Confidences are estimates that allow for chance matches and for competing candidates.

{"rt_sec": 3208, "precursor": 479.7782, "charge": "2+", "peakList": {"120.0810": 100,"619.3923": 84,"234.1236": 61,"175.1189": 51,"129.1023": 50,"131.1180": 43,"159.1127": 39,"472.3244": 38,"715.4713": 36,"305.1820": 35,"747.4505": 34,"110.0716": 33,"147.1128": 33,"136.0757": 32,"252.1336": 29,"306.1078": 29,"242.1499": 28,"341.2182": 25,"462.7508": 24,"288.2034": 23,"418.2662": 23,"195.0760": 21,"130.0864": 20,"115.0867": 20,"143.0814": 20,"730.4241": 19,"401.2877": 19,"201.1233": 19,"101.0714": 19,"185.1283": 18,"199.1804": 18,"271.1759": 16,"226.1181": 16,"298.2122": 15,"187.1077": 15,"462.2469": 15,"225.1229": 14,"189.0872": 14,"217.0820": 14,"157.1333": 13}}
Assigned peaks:
175.1189,y1 +R
288.2034,y2 +L
401.2877,y3 +I
472.3244,y4 +A
619.3923,y5 +F
747.4505,y6 +Q
271.1759,y2-NH3
730.4241,y6-NH3
195.0760,b2-NH3
298.2122,int(AIL)
101.0714,imm. Q
120.0810,imm. F
Sequences that fit:
1) NPQFAILR 99%
Modified residues: none
Precursor error: +2.3 ppm
Share of listed intensity explained: 37%
Backbone bonds with an ion: 6 of 7
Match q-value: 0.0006
Protein match: 1-phosphatidylinositol 4,5-bisphosphate phosphodiesterase gamma (sl, Q9VXH3)
Residues: 1170-1177
Organism: Drosophila melanogaster
Neutral mass: 957.542 Da

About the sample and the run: The origin of the sample is Drosophila melanogaster. The peptides result from digestion with trypsin. Instrument: Q Exactive; fragmentation: HCD.